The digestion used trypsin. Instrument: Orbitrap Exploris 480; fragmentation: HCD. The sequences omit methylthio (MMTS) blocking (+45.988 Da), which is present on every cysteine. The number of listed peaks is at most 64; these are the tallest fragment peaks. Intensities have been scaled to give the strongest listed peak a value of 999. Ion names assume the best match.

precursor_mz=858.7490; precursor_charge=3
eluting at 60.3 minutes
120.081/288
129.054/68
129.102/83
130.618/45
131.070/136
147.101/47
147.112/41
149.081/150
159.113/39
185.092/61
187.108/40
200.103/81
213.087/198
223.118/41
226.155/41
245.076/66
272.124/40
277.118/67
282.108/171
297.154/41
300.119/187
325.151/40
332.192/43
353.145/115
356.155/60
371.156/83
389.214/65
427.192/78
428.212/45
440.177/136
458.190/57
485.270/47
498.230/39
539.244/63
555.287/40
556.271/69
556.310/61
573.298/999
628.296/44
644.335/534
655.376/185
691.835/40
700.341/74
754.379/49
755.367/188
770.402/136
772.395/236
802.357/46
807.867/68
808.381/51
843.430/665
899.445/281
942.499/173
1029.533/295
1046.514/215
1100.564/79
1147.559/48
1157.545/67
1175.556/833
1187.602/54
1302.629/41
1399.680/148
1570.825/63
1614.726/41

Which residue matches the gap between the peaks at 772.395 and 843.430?
The distance between the peaks is 71.035, which fits the residue mass of alanine (A), 71.037.

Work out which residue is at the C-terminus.
K, that is, lysine.

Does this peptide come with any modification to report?
Nope.

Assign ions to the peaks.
{"y1 +K": 147.112, "y3 +NA": 332.192, "y4 +G": 389.214, "y6 +PS": 573.298, "y7 +A": 644.335, "y8 +Q": 772.395, "y9 +A": 843.430, "y10 +V": 942.499, "y11 +S": 1029.533, "y12 +A": 1100.564, "y13 +S": 1187.602, "y14 +D": 1302.629, "y15 +P": 1399.680, "y15(2+)": 700.341, "b2 +KP": 226.155, "b5 +TSA": 485.270, "b6 +A": 556.310, "b7 +V": 655.376, "b8 +D": 770.402, "b9 +E": 899.445, "b10 +F": 1046.514, "b11 +E": 1175.556, "y1-H2O": 129.102, "y6-H2O": 555.287, "y6-NH3": 556.271, "y8-H2O": 754.379, "y8-NH3": 755.367, "y15-NH3(2+)": 691.835, "b11-H2O": 1157.545, "b12-NH3(2+)": 628.296, "b16-H2O": 1614.726, "b16-H2O(2+)": 807.867, "a11": 1147.559, "internal-SV-CO": 159.113, "internal-PS": 185.092, "internal-SV": 187.108, "internal-AQ": 200.103, "internal-PD": 213.087, "internal-DE": 245.076, "internal-EF": 277.118, "internal-PDS-H2O": 282.108, "internal-QAP": 297.154, "internal-PDS": 300.119, "internal-PSGN": 356.155, "internal-PDSA": 371.156, "internal-PSGNA": 427.192, "internal-PTSAA": 428.212, "internal-PDSAS": 458.190, "imm(F)": 120.081}

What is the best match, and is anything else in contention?
KPTSAAVDEFEPDSASVAQAPSGNAK
Match probability: 99%

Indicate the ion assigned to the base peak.
Peak at m/z 573.298, assigned y6: the last 6 residues (PSGNAK), charge 1+.